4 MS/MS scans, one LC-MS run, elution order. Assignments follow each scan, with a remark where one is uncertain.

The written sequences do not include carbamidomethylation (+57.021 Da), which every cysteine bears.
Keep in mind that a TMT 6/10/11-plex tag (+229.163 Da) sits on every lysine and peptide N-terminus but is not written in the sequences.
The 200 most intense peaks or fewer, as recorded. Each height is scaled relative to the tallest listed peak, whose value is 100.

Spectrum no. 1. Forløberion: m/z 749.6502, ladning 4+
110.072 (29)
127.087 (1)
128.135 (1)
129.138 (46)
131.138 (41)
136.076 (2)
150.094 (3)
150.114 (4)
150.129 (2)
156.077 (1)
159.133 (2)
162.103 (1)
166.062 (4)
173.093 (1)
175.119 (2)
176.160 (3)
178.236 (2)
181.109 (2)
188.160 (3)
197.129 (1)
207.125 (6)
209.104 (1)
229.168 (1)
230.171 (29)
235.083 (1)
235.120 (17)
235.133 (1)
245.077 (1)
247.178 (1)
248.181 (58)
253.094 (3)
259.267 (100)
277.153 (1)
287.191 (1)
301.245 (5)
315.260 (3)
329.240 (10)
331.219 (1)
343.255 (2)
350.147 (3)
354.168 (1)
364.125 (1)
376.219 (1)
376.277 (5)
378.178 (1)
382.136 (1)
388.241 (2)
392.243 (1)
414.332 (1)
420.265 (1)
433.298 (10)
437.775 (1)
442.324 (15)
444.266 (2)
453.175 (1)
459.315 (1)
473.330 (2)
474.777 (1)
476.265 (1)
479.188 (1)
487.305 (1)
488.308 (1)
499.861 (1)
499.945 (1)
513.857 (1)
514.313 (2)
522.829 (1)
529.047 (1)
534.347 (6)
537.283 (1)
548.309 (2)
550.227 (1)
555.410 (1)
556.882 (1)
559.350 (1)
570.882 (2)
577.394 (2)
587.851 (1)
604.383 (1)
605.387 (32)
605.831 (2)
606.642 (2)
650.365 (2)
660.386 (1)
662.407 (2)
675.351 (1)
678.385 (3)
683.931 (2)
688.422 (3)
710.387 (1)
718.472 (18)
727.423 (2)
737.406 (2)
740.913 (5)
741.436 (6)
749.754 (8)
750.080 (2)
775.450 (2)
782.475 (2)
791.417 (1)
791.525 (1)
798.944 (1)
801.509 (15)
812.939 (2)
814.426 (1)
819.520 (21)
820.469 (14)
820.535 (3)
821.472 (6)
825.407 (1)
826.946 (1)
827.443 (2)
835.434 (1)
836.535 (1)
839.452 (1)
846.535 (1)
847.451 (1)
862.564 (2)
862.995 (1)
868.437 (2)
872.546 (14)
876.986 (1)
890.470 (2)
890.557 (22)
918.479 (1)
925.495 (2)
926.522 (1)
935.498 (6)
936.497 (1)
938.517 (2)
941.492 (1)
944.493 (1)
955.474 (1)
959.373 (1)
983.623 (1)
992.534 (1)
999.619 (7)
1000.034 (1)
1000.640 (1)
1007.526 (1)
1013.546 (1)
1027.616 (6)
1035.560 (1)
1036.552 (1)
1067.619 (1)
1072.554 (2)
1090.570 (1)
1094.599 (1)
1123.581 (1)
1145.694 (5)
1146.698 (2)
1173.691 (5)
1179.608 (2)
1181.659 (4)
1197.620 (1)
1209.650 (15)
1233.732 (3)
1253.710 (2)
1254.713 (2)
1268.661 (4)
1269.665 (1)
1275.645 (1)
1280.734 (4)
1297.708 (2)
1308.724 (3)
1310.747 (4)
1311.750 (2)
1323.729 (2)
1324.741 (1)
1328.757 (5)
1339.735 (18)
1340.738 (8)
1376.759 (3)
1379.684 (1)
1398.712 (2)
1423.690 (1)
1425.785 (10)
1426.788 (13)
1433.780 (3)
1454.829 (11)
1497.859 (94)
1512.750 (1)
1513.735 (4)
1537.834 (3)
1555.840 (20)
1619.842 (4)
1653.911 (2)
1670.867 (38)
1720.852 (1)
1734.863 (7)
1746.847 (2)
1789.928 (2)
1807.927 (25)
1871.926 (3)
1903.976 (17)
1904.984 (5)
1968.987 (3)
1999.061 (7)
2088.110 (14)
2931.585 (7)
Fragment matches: -
Possible sequences: unidentified
Neutral mass: 2994.572 Da

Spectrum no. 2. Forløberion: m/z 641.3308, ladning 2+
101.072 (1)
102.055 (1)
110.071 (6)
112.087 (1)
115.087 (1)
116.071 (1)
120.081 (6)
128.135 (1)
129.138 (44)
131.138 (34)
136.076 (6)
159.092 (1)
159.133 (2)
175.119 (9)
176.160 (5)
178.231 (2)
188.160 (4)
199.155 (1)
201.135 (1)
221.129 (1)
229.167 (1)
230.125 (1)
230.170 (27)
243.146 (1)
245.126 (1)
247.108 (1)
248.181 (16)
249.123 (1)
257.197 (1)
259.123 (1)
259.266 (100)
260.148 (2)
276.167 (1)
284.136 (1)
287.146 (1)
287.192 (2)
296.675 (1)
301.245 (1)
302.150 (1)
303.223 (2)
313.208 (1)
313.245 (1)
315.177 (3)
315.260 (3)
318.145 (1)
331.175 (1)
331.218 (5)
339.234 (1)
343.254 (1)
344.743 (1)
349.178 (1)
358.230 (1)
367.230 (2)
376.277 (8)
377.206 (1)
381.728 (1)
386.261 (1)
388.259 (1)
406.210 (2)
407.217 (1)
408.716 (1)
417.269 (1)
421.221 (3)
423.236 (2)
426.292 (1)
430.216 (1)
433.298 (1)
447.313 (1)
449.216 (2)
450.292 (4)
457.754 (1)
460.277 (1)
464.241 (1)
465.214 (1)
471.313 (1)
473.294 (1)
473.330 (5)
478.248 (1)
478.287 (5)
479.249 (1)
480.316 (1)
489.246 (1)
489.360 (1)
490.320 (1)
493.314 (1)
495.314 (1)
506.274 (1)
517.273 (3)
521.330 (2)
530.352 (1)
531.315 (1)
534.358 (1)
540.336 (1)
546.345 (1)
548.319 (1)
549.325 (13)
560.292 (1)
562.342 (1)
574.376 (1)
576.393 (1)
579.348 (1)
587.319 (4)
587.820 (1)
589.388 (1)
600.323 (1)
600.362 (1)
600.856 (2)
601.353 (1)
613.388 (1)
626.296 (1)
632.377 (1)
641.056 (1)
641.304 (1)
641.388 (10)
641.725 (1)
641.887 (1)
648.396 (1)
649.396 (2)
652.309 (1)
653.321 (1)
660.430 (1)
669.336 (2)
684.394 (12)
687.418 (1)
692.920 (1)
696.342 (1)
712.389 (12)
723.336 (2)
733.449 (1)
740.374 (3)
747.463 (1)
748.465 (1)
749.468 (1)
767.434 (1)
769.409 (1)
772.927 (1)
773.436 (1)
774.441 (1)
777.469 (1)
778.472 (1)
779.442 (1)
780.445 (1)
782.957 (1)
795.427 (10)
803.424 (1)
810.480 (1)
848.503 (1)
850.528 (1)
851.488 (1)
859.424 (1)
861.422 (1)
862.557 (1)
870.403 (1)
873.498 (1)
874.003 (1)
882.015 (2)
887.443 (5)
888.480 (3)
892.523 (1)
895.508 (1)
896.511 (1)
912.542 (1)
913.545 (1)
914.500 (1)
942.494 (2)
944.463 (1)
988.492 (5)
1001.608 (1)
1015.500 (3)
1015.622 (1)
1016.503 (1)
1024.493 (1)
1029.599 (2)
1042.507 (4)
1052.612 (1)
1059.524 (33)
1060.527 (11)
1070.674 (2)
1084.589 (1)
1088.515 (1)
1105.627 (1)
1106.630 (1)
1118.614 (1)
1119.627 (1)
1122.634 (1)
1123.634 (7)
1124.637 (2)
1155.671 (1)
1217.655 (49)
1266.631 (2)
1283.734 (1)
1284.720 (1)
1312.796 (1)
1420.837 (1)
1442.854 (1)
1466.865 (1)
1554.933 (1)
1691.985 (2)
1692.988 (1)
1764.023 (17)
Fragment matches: 175.119 y1, 276.167 y2, 423.236 y3, 331.218 b1, 478.287 b2, 549.325 b3, 712.389 b4, 859.424 b5, 406.210 y3-NH3, 506.274 y4-CH4SO, 669.336 y5-CH4SO, 740.374 y6-CH4SO, 887.443 y7-CH4SO, 460.277 b2-H2O, 531.315 b3-H2O, 795.427 b5-CH4SO, 942.494 b6-CH4SO, 303.223 a1, 450.292 a2, 521.330 a3, 684.394 a4, 112.087 R-NH3 immonium, 120.081 F immonium, 136.076 Y immonium, 230.170 cleaved tag, 128.135 reporter, 129.138 reporter, 131.138 reporter, 407.217 y3-NH3 isotope
Possible sequences:
1) TFAYM[Oxidation]FTR | 90%
Modifications: oxidation on M5; Neutral mass: 1280.647 Da; Order taken from the database: none

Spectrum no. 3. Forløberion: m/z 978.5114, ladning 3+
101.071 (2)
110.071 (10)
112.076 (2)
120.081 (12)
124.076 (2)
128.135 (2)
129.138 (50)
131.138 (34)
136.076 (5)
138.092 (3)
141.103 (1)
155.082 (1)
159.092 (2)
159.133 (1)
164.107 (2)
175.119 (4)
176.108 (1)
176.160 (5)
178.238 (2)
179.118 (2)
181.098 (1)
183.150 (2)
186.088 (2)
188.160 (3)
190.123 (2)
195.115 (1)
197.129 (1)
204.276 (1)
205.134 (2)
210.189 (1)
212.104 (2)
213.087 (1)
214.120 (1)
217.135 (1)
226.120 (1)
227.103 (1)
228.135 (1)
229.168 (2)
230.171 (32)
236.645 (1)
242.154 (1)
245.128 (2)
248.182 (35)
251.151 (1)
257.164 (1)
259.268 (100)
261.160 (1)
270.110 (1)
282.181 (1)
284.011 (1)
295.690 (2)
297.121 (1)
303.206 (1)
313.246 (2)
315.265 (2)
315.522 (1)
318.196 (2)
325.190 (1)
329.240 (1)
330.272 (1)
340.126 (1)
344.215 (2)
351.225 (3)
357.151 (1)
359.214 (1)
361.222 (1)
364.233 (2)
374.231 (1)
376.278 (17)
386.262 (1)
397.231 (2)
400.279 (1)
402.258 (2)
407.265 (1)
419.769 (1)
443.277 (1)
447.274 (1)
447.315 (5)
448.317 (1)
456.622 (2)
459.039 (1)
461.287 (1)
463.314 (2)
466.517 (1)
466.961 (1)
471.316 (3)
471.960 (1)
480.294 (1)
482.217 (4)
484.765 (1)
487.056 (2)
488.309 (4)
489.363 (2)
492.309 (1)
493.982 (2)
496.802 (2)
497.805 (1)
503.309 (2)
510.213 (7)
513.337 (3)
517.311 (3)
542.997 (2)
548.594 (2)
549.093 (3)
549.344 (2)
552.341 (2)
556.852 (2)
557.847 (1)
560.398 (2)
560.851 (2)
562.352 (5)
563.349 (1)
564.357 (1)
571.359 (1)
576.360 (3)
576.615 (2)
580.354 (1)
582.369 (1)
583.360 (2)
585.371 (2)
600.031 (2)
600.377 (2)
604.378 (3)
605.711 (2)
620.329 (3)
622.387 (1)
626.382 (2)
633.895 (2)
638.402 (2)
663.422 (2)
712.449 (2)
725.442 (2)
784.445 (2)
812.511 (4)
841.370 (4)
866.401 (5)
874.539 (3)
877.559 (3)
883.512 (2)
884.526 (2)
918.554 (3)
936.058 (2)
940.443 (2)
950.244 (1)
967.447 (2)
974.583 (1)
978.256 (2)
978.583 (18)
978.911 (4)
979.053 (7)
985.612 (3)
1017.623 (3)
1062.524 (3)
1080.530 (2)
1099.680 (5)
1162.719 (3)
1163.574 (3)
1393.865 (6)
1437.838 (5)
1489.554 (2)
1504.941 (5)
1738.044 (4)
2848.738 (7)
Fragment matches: -
Possible sequences: unassigned
Neutral mass: 2932.512 Da

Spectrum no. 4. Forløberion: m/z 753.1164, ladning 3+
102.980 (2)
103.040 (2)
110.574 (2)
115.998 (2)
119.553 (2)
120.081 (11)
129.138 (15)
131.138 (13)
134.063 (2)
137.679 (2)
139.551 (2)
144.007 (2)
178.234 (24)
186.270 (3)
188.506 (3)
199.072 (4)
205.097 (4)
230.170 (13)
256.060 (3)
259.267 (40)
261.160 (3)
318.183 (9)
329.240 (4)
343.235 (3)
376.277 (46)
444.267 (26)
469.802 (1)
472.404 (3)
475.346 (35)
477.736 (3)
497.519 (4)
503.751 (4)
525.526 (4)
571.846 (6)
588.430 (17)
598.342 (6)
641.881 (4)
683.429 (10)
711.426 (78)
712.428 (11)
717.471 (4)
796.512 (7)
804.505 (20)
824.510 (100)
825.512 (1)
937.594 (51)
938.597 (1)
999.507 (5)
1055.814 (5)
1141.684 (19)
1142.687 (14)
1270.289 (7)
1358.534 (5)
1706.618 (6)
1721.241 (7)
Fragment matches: -
Possible sequences: unidentified
Neutral mass: 2256.327 Da

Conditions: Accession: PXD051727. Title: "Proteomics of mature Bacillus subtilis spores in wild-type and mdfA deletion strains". Material from Bacillus subtilis PY79 was analysed. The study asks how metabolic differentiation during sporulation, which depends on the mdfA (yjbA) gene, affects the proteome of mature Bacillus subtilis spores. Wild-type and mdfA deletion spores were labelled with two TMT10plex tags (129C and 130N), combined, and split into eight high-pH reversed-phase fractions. Enzyme: trypsin. Acquisition instrument: Orbitrap Fusion.